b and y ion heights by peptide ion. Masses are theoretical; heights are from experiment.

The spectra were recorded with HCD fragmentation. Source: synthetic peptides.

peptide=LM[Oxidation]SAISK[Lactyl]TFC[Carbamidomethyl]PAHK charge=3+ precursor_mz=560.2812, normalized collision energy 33
147.113 42 y1
261.127 47 b2
284.172 35 y2
348.159 11 b3
355.209 8 y3
419.196 29 b4
452.262 100 y4
532.280 22 b5
619.312 8 b6
819.428 21 b7

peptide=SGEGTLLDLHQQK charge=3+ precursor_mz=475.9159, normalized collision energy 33
145.061 78 b2
147.113 100 y1
270.648 12 y4(2+)
274.103 9 b3
275.171 17 y2
327.190 27 y5(2+)
384.704 15 y6(2+)
403.230 21 y3
441.246 33 y7(2+)
497.788 19 y8(2+)
540.289 54 y4
576.822 13 y10(2+)
653.373 46 y5
768.400 91 y6
881.484 64 y7
994.568 18 y8
1152.637 8 y10

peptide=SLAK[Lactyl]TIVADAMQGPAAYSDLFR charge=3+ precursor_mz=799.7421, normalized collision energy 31
175.119 16 y1
201.123 7 b2
272.160 64 b3
322.187 5 y2
393.242 1 b7(2+)
435.271 8 y3
436.219 1 y7(2+)
471.738 1 y8(2+)
472.277 3 b4
520.264 4 y9(2+)
550.298 7 y4
587.313 2 b11(2+)
651.342 1 b12(2+)
686.408 1 b6
763.898 1 b15(2+)
800.394 100 y6
856.409 1 y16(2+)
871.431 1 y7
880.948 1 b17(2+)
924.464 16 b18(2+)
942.468 1 y8
1038.520 1 b20(2+)
1039.521 3 y9
1224.601 1 y11
1355.641 2 y12

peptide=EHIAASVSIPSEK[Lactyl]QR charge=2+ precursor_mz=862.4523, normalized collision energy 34
175.119 24 y1
267.109 100 b2
303.178 4 y2
380.193 58 b3
451.230 17 b4
503.294 10 y3
522.267 18 b5
609.299 6 b6
719.368 4 y5
816.421 59 y6
929.505 11 y7
1016.537 51 y8
1115.605 15 y9
1202.638 42 y10
1273.675 35 y11
1344.712 50 y12
1457.796 32 y13

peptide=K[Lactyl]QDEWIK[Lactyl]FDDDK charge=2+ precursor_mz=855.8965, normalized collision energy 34
147.113 22 y1
262.140 39 y2
329.182 56 b2
377.167 25 y3
444.209 33 b3
492.194 48 y4
573.251 24 b4
639.262 85 y5
839.378 100 y6
952.462 51 y7
1138.542 30 y8
1267.584 24 y9
1382.611 81 y10